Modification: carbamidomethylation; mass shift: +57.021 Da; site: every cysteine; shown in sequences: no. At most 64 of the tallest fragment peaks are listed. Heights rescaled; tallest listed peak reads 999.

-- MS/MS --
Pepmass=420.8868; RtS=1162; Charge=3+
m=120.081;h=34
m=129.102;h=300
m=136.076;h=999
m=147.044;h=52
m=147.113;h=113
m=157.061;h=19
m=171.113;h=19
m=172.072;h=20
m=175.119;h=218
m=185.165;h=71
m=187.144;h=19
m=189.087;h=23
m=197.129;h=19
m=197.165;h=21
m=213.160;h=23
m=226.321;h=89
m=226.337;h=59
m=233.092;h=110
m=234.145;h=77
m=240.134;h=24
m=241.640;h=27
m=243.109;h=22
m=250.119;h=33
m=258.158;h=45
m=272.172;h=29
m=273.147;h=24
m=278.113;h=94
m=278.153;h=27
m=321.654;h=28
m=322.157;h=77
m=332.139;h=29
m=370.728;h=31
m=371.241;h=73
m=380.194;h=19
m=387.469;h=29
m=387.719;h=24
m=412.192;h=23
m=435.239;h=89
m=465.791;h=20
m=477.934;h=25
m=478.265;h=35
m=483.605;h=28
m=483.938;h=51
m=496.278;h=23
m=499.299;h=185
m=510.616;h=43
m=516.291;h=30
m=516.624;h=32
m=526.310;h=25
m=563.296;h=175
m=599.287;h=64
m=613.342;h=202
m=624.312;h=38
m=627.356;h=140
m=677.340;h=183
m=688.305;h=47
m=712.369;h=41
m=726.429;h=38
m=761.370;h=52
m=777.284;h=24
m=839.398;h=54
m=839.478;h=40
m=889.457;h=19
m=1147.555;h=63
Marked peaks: 129.10 -> y1-H2O, 147.11 -> y1, 1147.56 -> y11, 761.37 -> y7, 241.64 -> b5-H2O++, 889.46 -> y8, 171.11 -> b2
Proposed sequence: IGNSKGDEALEK
ID confidence: probable
Chemical formula: C52H89N15O21
Precursor neutral mass: 1259.639 Da

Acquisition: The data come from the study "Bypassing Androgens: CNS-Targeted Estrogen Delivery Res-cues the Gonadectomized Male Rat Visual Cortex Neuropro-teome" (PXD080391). The sample comes from Rattus norvegicus. Recorded for this sample: strain: Brown Norway; material: visual cortex; treatment: orchiectomy. The sample was digested using trypsin. The spectra were recorded on Orbitrap Exploris 480.